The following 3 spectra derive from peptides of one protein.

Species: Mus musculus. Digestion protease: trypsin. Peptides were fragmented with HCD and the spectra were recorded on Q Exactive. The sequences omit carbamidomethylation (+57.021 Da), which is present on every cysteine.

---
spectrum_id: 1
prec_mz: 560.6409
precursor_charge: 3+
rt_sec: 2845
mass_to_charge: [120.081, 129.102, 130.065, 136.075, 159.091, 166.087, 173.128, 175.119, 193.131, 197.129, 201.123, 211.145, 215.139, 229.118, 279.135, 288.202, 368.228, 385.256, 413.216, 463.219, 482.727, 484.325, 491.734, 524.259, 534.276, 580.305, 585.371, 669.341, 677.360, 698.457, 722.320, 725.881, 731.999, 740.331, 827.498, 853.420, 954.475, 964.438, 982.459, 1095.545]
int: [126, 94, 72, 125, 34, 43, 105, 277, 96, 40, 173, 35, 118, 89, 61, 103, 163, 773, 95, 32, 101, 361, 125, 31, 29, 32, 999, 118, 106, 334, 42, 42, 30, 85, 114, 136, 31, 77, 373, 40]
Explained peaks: 173.128 is int(TV-CO); 175.119 is y1; 193.131 is y3^2; 197.129 is int(VP); 201.123 is int(TV); 211.145 is int(PI); 215.139 is int(IT); 229.118 is int(DL); 288.202 is y2; 368.228 is y3-NH3; 385.256 is y3; 482.727 is b8-H2O^2; 484.325 is y4; 491.734 is b8^2; 524.259 is b4; 585.371 is y5; 698.457 is y6; 722.320 is b6-H2O; 740.331 is b6; 827.498 is y7; 853.420 is b7; 982.459 is b8; 1095.545 is b9
Proposed sequence: SGK[GG]HTDLEITVPIR
Match confidence: confident
Alternative assignments: none found

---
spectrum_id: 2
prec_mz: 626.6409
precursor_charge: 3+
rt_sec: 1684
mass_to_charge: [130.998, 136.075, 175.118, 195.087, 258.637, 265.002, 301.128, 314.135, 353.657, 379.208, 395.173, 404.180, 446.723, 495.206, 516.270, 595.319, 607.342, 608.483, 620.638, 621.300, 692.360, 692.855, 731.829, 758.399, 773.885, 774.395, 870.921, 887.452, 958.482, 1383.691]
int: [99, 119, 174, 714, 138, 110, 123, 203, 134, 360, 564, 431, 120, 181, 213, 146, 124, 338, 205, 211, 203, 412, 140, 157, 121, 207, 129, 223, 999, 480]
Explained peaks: 136.075 is imm. Y; 175.118 is y1; 195.087 is b2; 258.637 is y4^2; 301.128 is int(HY); 314.135 is b3-H2O; 353.657 is b6^2; 379.208 is y3; 395.173 is b7-H2O^2; 404.180 is b7^2; 495.206 is b4; 516.270 is y4; 620.638 is parent-H2O^3; 692.360 is y11^2; 758.399 is y5; 773.885 is y12^2; 870.921 is y14^2; 887.452 is y6; 958.482 is y7; 1383.691 is y11
Proposed sequence: HGHYPNTIAEK[GG]HGFR
Match confidence: confident
Alternative assignments: none found

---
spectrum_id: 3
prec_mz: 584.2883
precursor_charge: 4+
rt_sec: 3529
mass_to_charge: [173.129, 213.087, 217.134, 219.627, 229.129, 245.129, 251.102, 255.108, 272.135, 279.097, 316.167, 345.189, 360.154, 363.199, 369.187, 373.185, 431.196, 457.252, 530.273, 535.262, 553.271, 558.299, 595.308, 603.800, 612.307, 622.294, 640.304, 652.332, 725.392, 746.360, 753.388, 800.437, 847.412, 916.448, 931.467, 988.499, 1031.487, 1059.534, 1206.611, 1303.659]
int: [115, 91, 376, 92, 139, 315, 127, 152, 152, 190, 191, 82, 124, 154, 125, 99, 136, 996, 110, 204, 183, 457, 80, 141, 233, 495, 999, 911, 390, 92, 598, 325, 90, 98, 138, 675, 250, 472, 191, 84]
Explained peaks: 213.087 is int(DP); 217.134 is int(PF-CO); 229.129 is y4^2; 245.129 is int(PF); 251.102 is int(YD-CO); 255.108 is b2-NH3; 272.135 is b2; 279.097 is int(YD); 316.167 is int(PFA); 360.154 is int(DPF); 369.187 is b3; 373.185 is int(PFAG); 457.252 is y4; 530.273 is y9^2; 535.262 is b5-H2O; 553.271 is b5; 558.299 is y5; 603.800 is y10^2; 612.307 is a6; 622.294 is b6-H2O; 640.304 is b6; 652.332 is y11^2; 725.392 is a7; 746.360 is int(PFAGMK[GG]); 753.388 is b7; 800.437 is y6; 916.448 is b8; 988.499 is y8; 1031.487 is b9; 1059.534 is y9; 1206.611 is y10; 1303.659 is y11
Proposed sequence: DRPPSSIYDPFAGMK[GG]TPGQR
Match confidence: confident
Alternative assignments: none found

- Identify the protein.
  Phosphoinositide 3-kinase adapter protein 1 (Pik3ap1, Q9EQ32).

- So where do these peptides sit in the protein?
  HGHYPNTIAEKHGFR (372-386), DRPPSSIYDPFAGMKTPGQR (587-606), SGKHTDLEITVPIR (667-680).

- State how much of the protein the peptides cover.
  49 of 811 residues, which is 6%.